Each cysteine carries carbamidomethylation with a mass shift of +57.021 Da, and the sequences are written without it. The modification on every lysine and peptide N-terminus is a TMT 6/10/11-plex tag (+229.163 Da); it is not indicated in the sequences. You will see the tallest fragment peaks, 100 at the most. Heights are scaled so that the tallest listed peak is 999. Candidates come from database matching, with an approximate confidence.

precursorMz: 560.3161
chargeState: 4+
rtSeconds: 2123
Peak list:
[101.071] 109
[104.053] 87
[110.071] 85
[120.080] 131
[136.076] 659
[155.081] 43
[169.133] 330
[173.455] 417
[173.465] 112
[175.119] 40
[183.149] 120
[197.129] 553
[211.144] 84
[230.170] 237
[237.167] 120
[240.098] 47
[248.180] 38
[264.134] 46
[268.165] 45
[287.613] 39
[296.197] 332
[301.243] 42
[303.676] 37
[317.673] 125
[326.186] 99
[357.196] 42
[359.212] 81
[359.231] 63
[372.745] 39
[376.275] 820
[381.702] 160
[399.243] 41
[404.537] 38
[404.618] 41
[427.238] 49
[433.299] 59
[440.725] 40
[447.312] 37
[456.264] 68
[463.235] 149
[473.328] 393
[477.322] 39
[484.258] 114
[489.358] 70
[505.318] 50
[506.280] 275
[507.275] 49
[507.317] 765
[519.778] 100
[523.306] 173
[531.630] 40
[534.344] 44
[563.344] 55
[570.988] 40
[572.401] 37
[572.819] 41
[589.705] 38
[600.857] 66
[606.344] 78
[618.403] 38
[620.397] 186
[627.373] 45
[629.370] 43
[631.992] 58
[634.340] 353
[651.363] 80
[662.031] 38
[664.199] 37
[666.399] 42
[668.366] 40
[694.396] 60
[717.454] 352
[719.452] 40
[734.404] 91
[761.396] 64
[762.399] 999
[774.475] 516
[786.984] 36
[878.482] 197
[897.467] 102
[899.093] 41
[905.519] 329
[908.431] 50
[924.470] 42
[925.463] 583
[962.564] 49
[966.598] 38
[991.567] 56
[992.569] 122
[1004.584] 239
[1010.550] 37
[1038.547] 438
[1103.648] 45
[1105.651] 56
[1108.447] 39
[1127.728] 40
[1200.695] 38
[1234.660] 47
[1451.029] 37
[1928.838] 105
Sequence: EFQQYLPVVMGPLMK [99%]
Modified residues: only the fixed ones
Monoisotopic mass: 2237.2358 Da
Intensity explained: 67%
Bonds covered: 14 of 14
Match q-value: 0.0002
Precursor neutral mass: 2237.235 Da
Residues whose order the peaks leave open: none
Fragment matches: 101.07 (imm(Q)); 104.05 (imm(M)); 120.08 (imm(F)); 136.08 (imm(Y)); 155.08 (internal-GP); 169.13 (internal-PV-CO); 183.15 (internal-LP-CO); 197.13 (internal-PV); 211.14 (internal-LP); 230.17 (intact tag); 268.17 (internal-GPL); 296.20 (internal-PVV); 359.21 (b1); 359.23 (y4(2+)); 376.28 (y1); 427.24 (internal-PVVM); 484.26 (internal-PVVMG); 506.28 (b2); 507.32 (y2); 600.86 (y9(2+)); 606.34 (a3); 620.40 (y3); 634.34 (b3); 717.45 (y4); 734.40 (a4); 762.40 (b4); 774.48 (y5); 897.47 (a5); 905.52 (y6); 908.43 (b5-NH3); 925.46 (b5); 1004.58 (y7); 1010.55 (a6); 1038.55 (b6); 1103.65 (y8); 1200.70 (y9); 1234.66 (b8)

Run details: The biological source of the sample is Homo sapiens. Experimental condition: material: sperm from semen; clinical group: normal. The digestion used trypsin. Fragmentation was carried out by HCD, with Orbitrap Fusion as the instrument.